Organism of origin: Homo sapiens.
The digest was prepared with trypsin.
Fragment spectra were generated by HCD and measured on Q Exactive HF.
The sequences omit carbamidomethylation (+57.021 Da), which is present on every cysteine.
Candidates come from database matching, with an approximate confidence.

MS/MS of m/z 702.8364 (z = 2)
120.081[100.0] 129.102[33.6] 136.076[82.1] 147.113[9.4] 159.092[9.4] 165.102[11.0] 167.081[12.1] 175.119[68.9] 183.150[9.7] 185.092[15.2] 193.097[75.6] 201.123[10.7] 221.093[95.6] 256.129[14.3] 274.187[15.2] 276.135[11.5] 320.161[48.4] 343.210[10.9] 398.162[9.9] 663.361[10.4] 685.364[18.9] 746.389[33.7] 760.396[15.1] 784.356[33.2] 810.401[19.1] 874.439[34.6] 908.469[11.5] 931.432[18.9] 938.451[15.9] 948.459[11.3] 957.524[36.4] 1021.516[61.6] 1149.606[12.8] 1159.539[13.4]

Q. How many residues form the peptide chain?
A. Peptide length = 11 residues.

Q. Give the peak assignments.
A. 175.119: y1 +R, 274.187: y2 +V, 663.361: y5 +EM[Oxidation]I, 810.401: y6 +M[Oxidation], 938.451: y7 +Q, 221.093: b2 +GY, 320.161: b3 +V, 746.389: y6-CH4SO, 1021.516: y8-CH4SO, 193.097: a2, 276.135: int FQ, 120.081: Imm-F, 136.076: Imm-Y

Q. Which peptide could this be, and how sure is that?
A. GYVFQM[Oxidation]EM[Oxidation]IVR
Probability correct: 0.99
Could also be: none in contention

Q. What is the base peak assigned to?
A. The peak at m/z 120.081 is Imm-F: the immonium ion of phenylalanine.

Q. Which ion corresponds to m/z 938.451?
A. m/z 938.451 is assigned as y7, that is, the last 7 residues (QMEMIVR), charge 1+.